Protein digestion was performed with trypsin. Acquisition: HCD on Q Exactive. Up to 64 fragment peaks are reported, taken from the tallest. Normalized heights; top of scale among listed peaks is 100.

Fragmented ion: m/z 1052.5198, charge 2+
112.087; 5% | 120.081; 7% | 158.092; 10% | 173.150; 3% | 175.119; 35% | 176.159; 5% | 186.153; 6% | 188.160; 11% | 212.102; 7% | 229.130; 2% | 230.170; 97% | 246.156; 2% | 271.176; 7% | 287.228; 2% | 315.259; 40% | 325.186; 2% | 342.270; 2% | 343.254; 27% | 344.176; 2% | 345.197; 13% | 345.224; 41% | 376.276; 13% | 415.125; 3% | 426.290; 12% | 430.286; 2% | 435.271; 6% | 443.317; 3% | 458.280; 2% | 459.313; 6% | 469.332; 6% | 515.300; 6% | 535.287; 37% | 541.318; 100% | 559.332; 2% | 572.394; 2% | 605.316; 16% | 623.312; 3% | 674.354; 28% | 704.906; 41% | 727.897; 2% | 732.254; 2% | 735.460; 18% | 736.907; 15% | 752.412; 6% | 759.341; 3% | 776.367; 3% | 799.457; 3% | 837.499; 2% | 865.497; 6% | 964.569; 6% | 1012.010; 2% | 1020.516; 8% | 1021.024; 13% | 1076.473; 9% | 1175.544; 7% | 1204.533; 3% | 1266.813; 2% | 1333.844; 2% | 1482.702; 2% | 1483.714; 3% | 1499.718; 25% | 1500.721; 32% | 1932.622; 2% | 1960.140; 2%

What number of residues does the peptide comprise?
The peptide has 16 residues.

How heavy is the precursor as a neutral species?
2103.025 Da; that is (m/z − 1.00728) times 2.

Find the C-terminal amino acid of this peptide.
R, that is, arginine.

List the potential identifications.
  (tmt)-IM(ox)DPNIVGNEH(ox)YDVAR	0.90

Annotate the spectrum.
ion	m/z
b(3)-CH4SO	541.318
intact tag	230.170
y(3)	345.224
a(1)	315.259
y(1)	175.119
y(13) isotope	1500.721
b(1)	343.254
y(13)	1499.718
b(3)	605.316
precursor-CH4SO^2+ isotope	1021.024
b(2)-CH4SO	426.290
y(1)-NH3	158.092
y(9)	1076.473
precursor-CH4SO^2+	1020.516
y(10)	1175.544
b(5)-CH4SO	752.412
b(6)-CH4SO	865.497
b(7)-CH4SO	964.569
R-NH3 immonium	112.087
y(5)	623.312
y(6)-NH3	759.341
y(6)	776.367
y(13)-NH3 isotope	1483.714
y(2)-NH3	229.130
y(13)-NH3	1482.702
internal PNI	325.186
y(2)	246.156

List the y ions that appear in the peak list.
y1, y2, y3, y5, y6, y9, y10 and y13.

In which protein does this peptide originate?
ATP synthase F(1) complex catalytic subunit beta, mitochondrial (Atp5f1b, P56480), residues 407 to 422.

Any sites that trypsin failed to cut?
Zero missed sites.